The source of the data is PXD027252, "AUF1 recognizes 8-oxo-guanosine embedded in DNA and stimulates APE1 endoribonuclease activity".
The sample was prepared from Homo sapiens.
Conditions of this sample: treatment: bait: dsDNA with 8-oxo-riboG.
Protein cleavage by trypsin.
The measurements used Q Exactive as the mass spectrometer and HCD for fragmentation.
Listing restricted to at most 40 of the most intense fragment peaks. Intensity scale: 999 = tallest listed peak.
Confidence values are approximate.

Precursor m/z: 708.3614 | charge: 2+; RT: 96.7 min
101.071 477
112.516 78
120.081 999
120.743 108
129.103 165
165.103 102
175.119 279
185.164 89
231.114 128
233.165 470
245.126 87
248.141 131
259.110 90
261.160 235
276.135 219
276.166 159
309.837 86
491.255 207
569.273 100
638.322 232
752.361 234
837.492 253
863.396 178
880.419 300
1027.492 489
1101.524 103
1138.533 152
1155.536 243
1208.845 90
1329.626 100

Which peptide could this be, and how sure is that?
IFQFQNFTNTR (confidence 99%)

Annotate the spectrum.
y(1) +R at 175.12 | y(2) +T at 276.17 | y(4) +TN at 491.26 | y(5) +F at 638.32 | y(6) +N at 752.36 | y(7) +Q at 880.42 | y(8) +F at 1027.49 | y(9) +Q at 1155.54 | b(2) +IF at 261.16 | y(7)-NH3 at 863.40 | y(9)-NH3 at 1138.53 | y(9)-H2O++ at 569.27 | a(2) at 233.17 | internal-FQ at 276.14 | Imm-Q at 101.07 | Imm-F at 120.08

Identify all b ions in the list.
b2.

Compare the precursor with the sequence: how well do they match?
The theoretical value, m/z 708.3570, yields a relative error of +6.3 ppm.